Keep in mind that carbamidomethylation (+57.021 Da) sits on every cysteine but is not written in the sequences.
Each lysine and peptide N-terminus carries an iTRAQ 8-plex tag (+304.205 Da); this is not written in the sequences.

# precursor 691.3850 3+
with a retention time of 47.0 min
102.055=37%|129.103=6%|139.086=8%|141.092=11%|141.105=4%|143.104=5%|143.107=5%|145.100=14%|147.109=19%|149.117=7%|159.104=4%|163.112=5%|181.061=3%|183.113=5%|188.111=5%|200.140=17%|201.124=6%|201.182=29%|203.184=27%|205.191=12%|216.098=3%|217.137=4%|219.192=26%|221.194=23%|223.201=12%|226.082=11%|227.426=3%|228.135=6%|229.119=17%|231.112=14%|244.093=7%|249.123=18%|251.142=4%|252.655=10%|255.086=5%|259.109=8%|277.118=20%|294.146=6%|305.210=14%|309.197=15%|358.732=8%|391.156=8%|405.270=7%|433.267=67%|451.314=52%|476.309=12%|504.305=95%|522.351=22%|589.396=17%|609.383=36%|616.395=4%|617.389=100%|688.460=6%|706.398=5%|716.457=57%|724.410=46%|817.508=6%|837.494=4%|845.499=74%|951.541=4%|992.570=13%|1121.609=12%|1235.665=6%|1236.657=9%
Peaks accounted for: y1 451.314; y2 522.351; y3 609.383; y4 724.410; y5 837.494; y6 951.541; b1 433.267; b2 504.305; b3 617.389; b4 716.457; b5 845.499; b6 992.570; b7 1121.609; b8 1235.665; y4-H2O 706.398; a1 405.270; a2 476.309; a3 589.396; a4 688.460; a5 817.508; internal-NI-CO 200.140; internal-VE-CO 201.124; internal-EN-CO 216.098; internal-EN-H2O 226.082; internal-NI 228.135; internal-VE 229.119; internal-EN 244.093; internal-EF-CO 249.123; internal-EF 277.118; internal-FEN 391.156; imm E 102.055; tag ion 305.210
Likeliest peptide: QALVEFENIDSAK 99%
PTMs: only the fixed ones
Chemical formula: C78[13C]14H150N22[15N]2O29
Error: -3.8 ppm
Share of listed intensity explained: 72%
Bonds covered: 12 of 12
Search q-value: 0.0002
Neutral mass: 2071.133 Da

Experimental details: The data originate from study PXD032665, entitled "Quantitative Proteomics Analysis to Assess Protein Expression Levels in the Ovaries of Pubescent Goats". This one is from Capra hircus. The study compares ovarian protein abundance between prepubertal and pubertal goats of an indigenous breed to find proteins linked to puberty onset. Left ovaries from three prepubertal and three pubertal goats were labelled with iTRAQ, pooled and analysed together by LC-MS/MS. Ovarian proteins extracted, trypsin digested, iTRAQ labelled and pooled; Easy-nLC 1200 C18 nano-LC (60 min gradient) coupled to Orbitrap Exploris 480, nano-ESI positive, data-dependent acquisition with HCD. Recorded for this sample: strain: Anhui white goat; material: ovary; itraq mix: prepubertal and pubertal ovaries. Proteolytic enzyme: trypsin.